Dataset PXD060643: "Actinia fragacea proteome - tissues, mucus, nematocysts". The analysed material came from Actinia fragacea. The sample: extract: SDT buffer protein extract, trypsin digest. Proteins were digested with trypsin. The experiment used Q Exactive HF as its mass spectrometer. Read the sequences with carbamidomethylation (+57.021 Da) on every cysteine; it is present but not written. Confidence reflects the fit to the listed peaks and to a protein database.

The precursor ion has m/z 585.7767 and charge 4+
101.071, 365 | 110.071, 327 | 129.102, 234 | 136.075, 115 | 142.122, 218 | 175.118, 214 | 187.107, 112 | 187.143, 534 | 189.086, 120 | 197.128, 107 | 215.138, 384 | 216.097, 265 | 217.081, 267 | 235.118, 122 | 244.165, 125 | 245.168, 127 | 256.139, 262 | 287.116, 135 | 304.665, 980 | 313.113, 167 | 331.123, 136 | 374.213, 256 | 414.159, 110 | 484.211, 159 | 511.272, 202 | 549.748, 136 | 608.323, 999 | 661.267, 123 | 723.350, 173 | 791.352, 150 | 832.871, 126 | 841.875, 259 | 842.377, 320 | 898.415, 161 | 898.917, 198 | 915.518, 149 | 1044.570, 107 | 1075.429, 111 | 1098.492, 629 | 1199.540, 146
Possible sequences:
1. ITDSQLTASSHTPYDDPHQAR: 0.99
Elemental formula: C98H150N30O37 | Monoisotopic mass: 2339.0778 Da | Precursor mass error: -0.1 ppm | Share of listed intensity explained: 83% | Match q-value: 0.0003 | Observed mass: 2339.078 Da | Order not fixed by the main ion series: I1-T2, D3-Q5, A8-H11, P13-D15, Q19-A20
Fragment matches: y5 (608.323), y5^2 (304.665), y9 (1098.492), a2 (187.143), b2 (215.138), immonium Q (101.071), immonium H (110.071), y15^2 13C (842.377), int(TD) (217.081), int(SQ) (216.097), y4^2 (256.139), y15^2 (841.875), y3 (374.213), y1 (175.118), y4 (511.272), y16^2 13C (898.917), y6 (723.350), int(DSQ-H2O) (313.113), y16^2 (898.415), y14^2 (791.352), y10 (1199.540), y9^2 (549.748), int(DSQ) (331.123), y15-H2O^2 (832.871), int(PH) (235.118), int(TD-CO) (189.086), immonium Y (136.075), b2-H2O (197.128)